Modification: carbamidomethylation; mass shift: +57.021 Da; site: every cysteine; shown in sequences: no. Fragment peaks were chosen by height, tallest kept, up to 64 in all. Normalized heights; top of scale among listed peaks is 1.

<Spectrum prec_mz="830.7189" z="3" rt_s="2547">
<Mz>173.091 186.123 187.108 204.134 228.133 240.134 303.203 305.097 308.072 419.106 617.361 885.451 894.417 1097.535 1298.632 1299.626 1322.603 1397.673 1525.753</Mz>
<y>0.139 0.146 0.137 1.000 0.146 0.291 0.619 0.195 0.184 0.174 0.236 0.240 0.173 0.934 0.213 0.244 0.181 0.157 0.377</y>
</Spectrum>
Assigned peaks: [(204.13, "y2+"), (303.20, "y3+"), (617.36, "y6+"), (885.45, "y8+"), (1097.54, "y10+"), (1298.63, "y12+"), (1397.67, "y13+"), (1525.75, "y15+"), (187.11, "b2+"), (186.12, "y2-H2O+"), (240.13, "b3-H2O+"), (173.09, "int AT"), (228.13, "int VGA"), (308.07, "int CM(+15.99)"), (1299.63, "y12+ 13C")]
Best match: VSAECM(+15.99)ATVGAVSNPDHMNTVVGK (90%)
Mods: oxidation on M6
Precursor mass error: -0.0 ppm
Explained intensity: 87%
Bond coverage: 9 of 23
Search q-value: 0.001
Stretches of unproven order: V1-S2, A3-V9, G10-A11, S13-N14, P15-D16, H17-M18, N19-V21, G23-K24

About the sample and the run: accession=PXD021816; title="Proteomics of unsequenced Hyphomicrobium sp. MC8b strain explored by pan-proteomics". In terms of species, the sample is from Hyphomicrobium sp. MC8b. Conditions of this sample: strain: MC8b; material: cells; medium: mineral minimal medium; time: exponential phase; genome: PRJEB40967. The proteins underwent trypsin digestion. The measurements were made on Q Exactive HF.